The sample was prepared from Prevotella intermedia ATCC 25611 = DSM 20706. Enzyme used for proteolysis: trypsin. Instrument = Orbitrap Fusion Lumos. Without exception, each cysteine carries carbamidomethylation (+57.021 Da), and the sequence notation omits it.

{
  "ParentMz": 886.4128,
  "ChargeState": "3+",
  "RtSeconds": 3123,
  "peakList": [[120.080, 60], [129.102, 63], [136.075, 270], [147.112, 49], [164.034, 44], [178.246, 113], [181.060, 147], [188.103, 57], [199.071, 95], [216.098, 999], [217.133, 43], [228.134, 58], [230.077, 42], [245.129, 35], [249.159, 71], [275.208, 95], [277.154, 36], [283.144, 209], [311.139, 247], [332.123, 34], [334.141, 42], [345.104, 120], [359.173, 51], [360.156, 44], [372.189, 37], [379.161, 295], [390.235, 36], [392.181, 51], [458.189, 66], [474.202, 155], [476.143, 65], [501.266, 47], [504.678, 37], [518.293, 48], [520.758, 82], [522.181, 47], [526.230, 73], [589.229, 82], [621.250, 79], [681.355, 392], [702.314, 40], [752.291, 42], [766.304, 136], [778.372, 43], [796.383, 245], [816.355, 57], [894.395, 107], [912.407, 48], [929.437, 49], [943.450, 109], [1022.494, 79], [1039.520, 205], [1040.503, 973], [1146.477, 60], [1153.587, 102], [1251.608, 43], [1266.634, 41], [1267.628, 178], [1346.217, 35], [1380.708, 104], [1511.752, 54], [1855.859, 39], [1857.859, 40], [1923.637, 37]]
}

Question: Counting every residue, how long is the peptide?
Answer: Peptide length = 21 residues.

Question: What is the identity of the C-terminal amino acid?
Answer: K, that is, lysine.

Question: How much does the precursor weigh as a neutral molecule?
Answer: M = (m/z − 1.00728) × 3 = 2656.217 Da.

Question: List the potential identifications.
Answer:
* SQYFYIDNDMINIPFN[+0.9840]YQDKK, 99%

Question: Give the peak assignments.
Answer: 120.08 F immonium, 129.10 y1-H2O+, 136.08 Y immonium, 147.11 y1+, 188.10 a2+, 199.07 b2-NH3+, 216.10 b2+, 217.13 int(PF-CO), 228.13 int(IN), 230.08 int(DN), 245.13 int(PF), 249.16 int(YI-CO), 275.21 y2+, 277.15 int(YI), 283.14 int(YF-CO), 311.14 int(YF), 345.10 int(DND), 359.17 int(MIN), 360.16 int(DMI), 372.19 int(QDK), 379.16 b3+, 390.24 y3+, 392.18 int(YID), 458.19 int(IDND), 474.20 int(YFY), 476.14 int(DNDM), 501.27 y4-NH3+, 518.29 y4+, 520.76 y8++, 522.18 int(N[+0.9840]YQD), 526.23 b4+, 681.36 y5+, 766.30 int(PFN[+0.9840]YQD), 778.37 y6-H2O+, 796.38 y6+, 943.45 y7+, 1022.49 y8-H2O+, 1040.50 y8+, 1146.48 b9+, 1153.59 y9+, 1267.63 y10+, 1380.71 y11+, 1511.75 y12+, 1855.86 y15+

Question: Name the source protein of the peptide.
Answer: Lipocalin-like domain-containing protein (CUB97_07310, A0A2M8MA30), residues 405 to 425 (not unique: other genes encoding it, 13).

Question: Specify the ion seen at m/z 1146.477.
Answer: It is b9+ at m/z 1146.477: the first 9 residues (SQYFYIDND), charge 1+.

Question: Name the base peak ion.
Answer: The signal at m/z 216.098 is annotated b2+: the first 2 residues (SQ), charge 1+.

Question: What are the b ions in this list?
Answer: b2, b3, b4 and b9.